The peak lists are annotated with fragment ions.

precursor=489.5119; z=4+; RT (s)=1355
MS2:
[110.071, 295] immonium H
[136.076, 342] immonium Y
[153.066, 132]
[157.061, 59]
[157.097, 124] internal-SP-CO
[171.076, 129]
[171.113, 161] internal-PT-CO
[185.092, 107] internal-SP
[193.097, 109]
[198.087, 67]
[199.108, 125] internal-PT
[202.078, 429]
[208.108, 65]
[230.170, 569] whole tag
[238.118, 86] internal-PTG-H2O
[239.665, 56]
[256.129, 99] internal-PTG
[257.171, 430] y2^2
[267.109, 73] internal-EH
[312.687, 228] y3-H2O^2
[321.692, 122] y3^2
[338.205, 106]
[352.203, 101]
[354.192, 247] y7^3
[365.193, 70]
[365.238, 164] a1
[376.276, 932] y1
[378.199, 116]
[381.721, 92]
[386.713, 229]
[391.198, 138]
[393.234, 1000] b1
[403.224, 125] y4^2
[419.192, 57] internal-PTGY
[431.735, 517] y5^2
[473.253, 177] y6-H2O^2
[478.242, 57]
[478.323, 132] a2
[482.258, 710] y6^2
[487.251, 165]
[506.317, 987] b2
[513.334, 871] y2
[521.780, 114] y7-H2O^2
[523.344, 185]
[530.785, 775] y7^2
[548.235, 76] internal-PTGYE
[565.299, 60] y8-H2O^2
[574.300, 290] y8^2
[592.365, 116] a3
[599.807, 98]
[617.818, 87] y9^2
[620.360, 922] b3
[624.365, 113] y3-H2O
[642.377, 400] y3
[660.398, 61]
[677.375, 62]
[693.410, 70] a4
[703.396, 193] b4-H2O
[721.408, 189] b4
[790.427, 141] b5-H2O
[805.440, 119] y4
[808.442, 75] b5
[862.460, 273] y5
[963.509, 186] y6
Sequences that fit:
1. [+229.1629]-YLNTSSPTGYEHK[+229.1629] (very high, 99%)
Mods: a TMT 6/10/11-plex tag on the N-terminus and a TMT 6/10/11-plex tag on K13
Monoisotopic mass: 1954.0202 Da
Share of listed intensity explained: 84%
Bond coverage: 12 of 12
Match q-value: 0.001
Measured neutral mass: 1954.018 Da
Order not fixed by the main ion series: none

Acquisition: The sample originates from Chryseobacterium sp. P567. The sample: strain: WX1; material: cells; time: 24 h; medium: doxycycline degradation medium. The digestion used trypsin. These are HCD spectra acquired on Orbitrap Exploris 480.